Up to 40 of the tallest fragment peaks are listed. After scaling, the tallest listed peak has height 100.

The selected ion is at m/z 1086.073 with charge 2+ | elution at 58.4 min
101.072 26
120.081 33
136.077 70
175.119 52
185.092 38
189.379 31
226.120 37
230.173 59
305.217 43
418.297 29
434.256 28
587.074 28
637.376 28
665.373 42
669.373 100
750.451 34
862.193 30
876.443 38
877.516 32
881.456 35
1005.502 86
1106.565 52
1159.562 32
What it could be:
1. [TMTpro]-IC[Carbamidomethyl]SLVGMPQPDFSFLR [highly likely, 90%]
Modifications: a TMTpro tag on the N-terminus and carbamidomethylation on C2 | Elemental formula: C92[13C]7H156N22[15N]2O26S2 | Monoisotopic mass: 2170.1240 Da | Share of listed intensity explained: 48% | Bond coverage: 6 of 15 | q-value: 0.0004 | Taxon: Mus musculus
Assigned peaks: y5 at 669.37 | y9 at 1106.57 | y1 at 175.12 | intact tag at 305.22 | internal-PQ at 226.12 | y7 at 881.46 | imm. F at 120.08 | b5 at 877.52 | b1 at 418.30 | a3 at 637.38 | imm. Q at 101.07

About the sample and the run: Taxonomy: Mus musculus. Medial prefrontal cortex lysed in SDS buffer with protease inhibitors, reduced with DTT, alkylated with iodoacetamide, acetone precipitated, digested, TMT labelled; LC-MS/MS on Orbitrap Fusion Lumos. Experimental condition: material: medial prefrontal cortex. Proteolysis was carried out with trypsin. Tandem mass spectra were obtained on Orbitrap Fusion Lumos.